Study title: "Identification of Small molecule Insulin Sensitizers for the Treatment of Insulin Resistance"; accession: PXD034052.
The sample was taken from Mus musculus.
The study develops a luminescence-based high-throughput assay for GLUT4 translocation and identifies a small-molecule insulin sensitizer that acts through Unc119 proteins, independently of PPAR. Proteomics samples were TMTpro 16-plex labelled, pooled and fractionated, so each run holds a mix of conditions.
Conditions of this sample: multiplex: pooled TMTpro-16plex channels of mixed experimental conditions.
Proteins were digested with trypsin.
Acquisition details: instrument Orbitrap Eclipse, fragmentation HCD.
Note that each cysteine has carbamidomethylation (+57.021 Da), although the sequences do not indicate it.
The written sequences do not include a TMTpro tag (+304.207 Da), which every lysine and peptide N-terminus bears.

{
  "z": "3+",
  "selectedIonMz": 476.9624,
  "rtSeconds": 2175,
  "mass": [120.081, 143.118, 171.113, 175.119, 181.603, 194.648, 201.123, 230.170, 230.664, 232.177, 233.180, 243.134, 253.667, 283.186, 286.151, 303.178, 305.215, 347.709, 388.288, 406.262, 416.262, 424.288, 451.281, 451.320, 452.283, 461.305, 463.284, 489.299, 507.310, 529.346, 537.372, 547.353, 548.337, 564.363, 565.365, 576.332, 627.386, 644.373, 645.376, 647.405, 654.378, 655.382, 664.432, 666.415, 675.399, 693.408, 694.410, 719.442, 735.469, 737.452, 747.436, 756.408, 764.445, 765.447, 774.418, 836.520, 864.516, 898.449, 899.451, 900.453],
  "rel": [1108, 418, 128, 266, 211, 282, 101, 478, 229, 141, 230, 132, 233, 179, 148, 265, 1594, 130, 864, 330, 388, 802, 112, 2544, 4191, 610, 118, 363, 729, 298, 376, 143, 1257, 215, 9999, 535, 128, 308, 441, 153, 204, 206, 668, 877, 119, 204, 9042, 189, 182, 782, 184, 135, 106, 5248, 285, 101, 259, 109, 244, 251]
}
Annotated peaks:
451.32 y(1) +K
283.19 y(2)(2+) +N
664.43 y(3) +V
735.47 y(4) +A
489.30 y(6)(2+) +LE
452.28 b(1) +F
565.37 b(2) +L
694.41 b(3) +E
765.45 b(4) +A
864.52 b(5) +V
548.34 y(2)-NH3
647.41 y(3)-NH3
547.35 b(2)-H2O
747.44 b(4)-H2O
424.29 a(1)
537.37 a(2)
666.42 a(3)
737.45 a(4)
836.52 a(5)
143.12 int(AV-CO)
171.11 int(AV)
243.13 int(LE)
120.08 imm(F)
305.22 cleaved tag
Interpretation: FLEAVNK
Match probability: 99%
Also possible: none close
Mods: only the fixed ones | Molecular formula: C54[13C]14H111N11[15N]4O17 | Intensity explained: 81% | Bonds covered: 6 of 6 | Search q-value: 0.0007 | Order not shown by the fragments: none
Probable second peptide in the scan: TTFEDLIQR/3 at m/z 476.27, with y(1) 175.12, y(2) 303.18, y(3) 416.26, b(2) 507.31, y(4) 529.35, y(5) 644.37, b(3) 654.38, b(5) 898.45